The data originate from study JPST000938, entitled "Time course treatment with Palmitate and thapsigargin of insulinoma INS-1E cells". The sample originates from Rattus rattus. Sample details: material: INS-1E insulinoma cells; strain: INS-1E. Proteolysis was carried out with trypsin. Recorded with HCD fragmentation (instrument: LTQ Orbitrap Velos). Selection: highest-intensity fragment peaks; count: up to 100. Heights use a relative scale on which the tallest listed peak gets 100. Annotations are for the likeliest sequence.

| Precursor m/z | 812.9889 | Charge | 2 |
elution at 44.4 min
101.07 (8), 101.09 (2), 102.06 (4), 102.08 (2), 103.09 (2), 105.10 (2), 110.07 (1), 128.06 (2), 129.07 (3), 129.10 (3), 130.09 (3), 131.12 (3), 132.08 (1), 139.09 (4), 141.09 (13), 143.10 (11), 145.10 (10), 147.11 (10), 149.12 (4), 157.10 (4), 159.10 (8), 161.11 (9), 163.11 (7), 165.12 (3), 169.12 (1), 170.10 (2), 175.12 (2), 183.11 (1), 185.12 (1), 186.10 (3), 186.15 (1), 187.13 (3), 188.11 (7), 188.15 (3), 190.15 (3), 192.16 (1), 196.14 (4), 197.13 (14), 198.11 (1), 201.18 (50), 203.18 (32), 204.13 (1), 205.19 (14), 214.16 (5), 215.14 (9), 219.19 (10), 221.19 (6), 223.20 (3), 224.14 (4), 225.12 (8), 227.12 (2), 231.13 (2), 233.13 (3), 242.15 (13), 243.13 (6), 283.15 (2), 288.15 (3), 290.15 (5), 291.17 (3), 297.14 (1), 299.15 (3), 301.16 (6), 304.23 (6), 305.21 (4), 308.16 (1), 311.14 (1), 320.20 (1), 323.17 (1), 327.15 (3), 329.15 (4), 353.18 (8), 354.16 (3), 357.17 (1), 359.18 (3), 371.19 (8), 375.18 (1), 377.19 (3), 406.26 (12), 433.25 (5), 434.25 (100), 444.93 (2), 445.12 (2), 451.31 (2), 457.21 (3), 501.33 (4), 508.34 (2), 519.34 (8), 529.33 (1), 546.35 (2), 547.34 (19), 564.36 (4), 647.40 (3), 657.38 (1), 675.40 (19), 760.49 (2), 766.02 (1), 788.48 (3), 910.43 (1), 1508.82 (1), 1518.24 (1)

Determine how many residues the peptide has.
Residues: 9.

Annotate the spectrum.
101.07 [Imm-Q], 102.06 [Imm-E], 305.21 [tag ion], 353.18 [int QLE-H2O], 371.19 [int QLE], 406.26 [a1], 434.25 [b1], 451.31 [y1], 508.34 [y2], 519.34 [a2], 529.33 [b2-H2O], 547.34 [b2], 647.40 [a3], 657.38 [b3-H2O], 675.40 [b3], 760.49 [a4], 788.48 [b4]

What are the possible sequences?
* [iTRAQ8plex]-EIQLEISGK[iTRAQ8plex], probability 99%

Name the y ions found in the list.
y1 and y2.

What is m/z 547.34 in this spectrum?
m/z 547.34 corresponds to b2, i.e. the first 2 residues (EI), charge 1+.

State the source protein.
NOC2-like nucleolar associated transcriptional repressor (Noc2l, E9PTF3, Rattus norvegicus), residues 630 to 638 (shared; other genes: 1).

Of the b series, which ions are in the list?
b1, b2, b3 and b4.